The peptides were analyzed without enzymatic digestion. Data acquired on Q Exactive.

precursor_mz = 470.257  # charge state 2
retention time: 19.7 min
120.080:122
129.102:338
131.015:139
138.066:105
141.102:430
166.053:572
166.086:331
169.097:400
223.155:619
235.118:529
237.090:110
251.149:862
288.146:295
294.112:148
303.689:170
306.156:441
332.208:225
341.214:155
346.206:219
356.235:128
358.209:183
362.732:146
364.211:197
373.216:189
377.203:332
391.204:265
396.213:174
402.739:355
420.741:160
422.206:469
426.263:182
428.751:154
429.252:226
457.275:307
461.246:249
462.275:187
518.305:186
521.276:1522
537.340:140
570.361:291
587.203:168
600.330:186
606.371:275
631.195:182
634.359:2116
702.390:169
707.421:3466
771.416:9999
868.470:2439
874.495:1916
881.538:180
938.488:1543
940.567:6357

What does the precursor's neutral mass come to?
In daltons, 938.499, from (m/z − 1.00728) × 2.

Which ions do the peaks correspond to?
166.053 (y1 +M(+15.99)) | 237.090 (y2 +A) | 294.112 (y3 +G) | 422.206 (y4 +K) | 521.276 (y5 +V) | 634.359 (y6 +L) | 771.416 (y7 +H) | 868.470 (y8 +P) | 169.097 (b2 +AP) | 306.156 (b3 +H) | 518.305 (b5 +LV) | 358.209 (y4-CH4SO) | 457.275 (y5-CH4SO) | 570.361 (y6-CH4SO) | 707.421 (y7-CH4SO) | 288.146 (b3-H2O) | 141.102 (a2) | 461.246 (parent-H2O 2+) | 223.155 (int. HL-CO) | 235.118 (int. PH) | 251.149 (int. HL)

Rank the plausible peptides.
APHLVKGAM(+15.99)
Est. probability: 0.99

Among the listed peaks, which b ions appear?
b2, b3 and b5.